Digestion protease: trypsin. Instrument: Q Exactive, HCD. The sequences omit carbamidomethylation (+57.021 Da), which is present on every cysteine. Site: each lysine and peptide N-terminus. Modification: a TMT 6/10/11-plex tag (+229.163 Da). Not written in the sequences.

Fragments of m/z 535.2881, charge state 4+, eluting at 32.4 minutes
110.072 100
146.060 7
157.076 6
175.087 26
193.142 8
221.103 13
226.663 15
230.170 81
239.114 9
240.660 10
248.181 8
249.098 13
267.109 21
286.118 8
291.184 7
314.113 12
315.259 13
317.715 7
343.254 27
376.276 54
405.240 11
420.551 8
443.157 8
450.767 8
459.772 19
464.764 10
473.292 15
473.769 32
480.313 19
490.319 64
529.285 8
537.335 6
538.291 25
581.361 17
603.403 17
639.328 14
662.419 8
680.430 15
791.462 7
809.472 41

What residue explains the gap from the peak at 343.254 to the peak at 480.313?
For a gap of 137.059, the match is histidine (H), with residue mass 137.059.

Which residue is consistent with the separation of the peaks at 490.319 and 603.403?
The spacing comes out at 113.084. That corresponds to leucine or isoleucine (L/I), residue mass 113.084.

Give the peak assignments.
110.07 -> imm(H) | 221.10 -> internal HT-H2O | 230.17 -> cleaved tag | 239.11 -> internal HT | 240.66 -> b2++ | 249.10 -> internal EH-H2O | 267.11 -> internal EH | 291.18 -> b3++ | 315.26 -> a1+ | 343.25 -> b1+ | 376.28 -> y1+ | 405.24 -> b5++ | 464.76 -> b6-H2O++ | 473.29 -> y2-NH3+ | 473.77 -> b6++ | 480.31 -> b2+ | 490.32 -> y2+ | 529.29 -> b7-H2O++ | 538.29 -> b7++ | 581.36 -> b3+ | 603.40 -> y3+ | 639.33 -> b8++ | 662.42 -> b4-H2O+ | 680.43 -> b4+ | 791.46 -> b5-H2O+ | 809.47 -> b5+

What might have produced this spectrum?
#1 IHTVEHEW(ox)EELNK, highly likely, 90%

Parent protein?
Heat shock protein 86 (Q25883), residues 301 to 313; it is shared, with other genes numbering 2.

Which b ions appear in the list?
b1, b2, b3, b4, b5, b6, b7 and b8.

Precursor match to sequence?
The expected m/z is 535.2875, making the error +1.1 ppm.